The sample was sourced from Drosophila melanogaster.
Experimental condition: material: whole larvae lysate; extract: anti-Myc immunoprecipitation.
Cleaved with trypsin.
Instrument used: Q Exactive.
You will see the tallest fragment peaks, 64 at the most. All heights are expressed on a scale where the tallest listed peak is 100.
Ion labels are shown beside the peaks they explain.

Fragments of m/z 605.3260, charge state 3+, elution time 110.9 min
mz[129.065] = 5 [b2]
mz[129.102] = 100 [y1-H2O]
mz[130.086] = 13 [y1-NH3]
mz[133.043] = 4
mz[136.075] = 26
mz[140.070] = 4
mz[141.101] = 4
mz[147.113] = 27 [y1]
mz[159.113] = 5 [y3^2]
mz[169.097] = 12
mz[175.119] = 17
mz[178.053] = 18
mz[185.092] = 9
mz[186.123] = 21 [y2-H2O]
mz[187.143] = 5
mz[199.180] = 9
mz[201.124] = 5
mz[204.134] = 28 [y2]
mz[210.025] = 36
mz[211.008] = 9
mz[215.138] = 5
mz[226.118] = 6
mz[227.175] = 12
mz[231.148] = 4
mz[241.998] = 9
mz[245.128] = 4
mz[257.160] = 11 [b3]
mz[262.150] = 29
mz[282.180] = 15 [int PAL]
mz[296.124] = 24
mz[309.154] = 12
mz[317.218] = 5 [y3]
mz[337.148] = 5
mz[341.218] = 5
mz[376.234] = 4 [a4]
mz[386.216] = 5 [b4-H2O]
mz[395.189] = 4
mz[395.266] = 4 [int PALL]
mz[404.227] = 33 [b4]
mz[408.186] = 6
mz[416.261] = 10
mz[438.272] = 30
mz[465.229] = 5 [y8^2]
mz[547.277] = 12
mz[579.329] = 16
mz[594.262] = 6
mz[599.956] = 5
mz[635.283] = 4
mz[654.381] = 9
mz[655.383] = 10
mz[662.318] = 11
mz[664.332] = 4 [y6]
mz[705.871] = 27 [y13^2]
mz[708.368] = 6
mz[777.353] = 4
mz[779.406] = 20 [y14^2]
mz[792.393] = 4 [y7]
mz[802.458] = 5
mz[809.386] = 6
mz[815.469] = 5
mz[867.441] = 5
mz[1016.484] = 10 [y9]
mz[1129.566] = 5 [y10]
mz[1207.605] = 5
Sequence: AGKFPALLSHQESMIGK [very high]
Modifications: none; Molecular formula: C81H132N22O23S; Calculated mass: 1812.9556 Da; Precursor error: +0.3 ppm; Explained intensity: 45%; Cleavages seen: 11 of 16; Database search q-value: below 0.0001; Precursor neutral mass: 1812.956 Da; Order taken from the database: A1-G2, P5-L7, E12-M14